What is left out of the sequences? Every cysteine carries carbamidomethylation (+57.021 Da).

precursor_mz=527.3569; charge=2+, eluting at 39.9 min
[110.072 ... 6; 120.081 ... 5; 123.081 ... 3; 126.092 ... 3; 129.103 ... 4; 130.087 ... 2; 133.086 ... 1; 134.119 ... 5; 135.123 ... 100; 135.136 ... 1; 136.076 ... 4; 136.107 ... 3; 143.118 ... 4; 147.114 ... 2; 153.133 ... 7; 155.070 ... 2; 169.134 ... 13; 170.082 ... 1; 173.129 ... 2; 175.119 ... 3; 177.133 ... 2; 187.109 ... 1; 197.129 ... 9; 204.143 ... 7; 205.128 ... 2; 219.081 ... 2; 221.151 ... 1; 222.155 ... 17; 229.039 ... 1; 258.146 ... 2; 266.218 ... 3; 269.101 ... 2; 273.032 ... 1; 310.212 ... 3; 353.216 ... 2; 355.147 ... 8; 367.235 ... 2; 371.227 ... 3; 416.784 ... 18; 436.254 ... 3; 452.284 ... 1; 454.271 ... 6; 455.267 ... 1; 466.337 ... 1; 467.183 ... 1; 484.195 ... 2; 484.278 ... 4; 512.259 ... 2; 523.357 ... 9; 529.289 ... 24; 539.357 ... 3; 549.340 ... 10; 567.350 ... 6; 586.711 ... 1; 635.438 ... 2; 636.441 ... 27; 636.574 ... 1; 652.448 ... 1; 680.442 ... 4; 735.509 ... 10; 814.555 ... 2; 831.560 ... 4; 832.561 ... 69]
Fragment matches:
153.133  y1 +K(+6)
266.218  y2 +I
466.337  y4 +SI
523.357  y5 +G
636.441  y6 +L
735.509  y7 +V
832.561  y8 +P
416.784  y8++
222.155  b2 +SK(+6)
135.123  y1-H2O
136.107  y1-NH3
310.212  y6-NH3++
814.555  y8-H2O
204.143  b2-H2O
205.128  b2-NH3
258.146  internal LGS
367.235  internal PVLG
371.227  internal LGSI
454.271  internal PVLGS
567.350  internal PVLGSI
Suggested sequence: SK(+6)PVLGSIIK(+6)
Est. probability: 99%
Modifications: a heavy SILAC label on K2 and a heavy SILAC label on K10 | Elemental formula: C36[13C]12H88N12O13 | Backbone bonds with an ion: 7 of 9 | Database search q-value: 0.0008 | Measured neutral mass: 1052.699 Da

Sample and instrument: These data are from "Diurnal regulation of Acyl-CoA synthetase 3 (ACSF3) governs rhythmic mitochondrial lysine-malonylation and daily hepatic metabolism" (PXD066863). Sample origin: Mus musculus. enzyme=trypsin. MS2 spectra: HCD, acquired on Orbitrap Exploris 480.